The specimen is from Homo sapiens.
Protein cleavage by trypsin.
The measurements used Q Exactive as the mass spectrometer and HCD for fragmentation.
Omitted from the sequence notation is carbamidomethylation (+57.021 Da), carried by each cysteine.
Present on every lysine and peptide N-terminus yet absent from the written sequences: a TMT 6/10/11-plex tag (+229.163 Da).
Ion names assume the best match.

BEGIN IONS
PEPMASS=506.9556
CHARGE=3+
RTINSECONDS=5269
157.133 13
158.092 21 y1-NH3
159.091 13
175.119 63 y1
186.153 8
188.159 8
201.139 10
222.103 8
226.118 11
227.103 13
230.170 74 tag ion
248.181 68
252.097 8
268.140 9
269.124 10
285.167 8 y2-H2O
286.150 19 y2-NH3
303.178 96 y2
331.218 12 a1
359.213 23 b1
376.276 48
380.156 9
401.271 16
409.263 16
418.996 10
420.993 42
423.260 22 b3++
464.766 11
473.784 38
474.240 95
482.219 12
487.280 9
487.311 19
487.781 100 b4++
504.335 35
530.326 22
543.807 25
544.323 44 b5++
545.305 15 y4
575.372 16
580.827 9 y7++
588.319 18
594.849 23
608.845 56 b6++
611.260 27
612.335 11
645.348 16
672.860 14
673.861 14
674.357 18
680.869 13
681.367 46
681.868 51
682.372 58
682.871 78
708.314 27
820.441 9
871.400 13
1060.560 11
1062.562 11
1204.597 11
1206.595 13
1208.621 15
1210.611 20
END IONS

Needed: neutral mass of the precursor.
Multiplying (m/z − 1.00728) by 3 gives a neutral mass of 1517.845 Da.

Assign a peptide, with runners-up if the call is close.
EKEELEQR
Certainty: confident, 99%

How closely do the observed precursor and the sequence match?
theoretical_mz=506.9558; error=-0.4 ppm.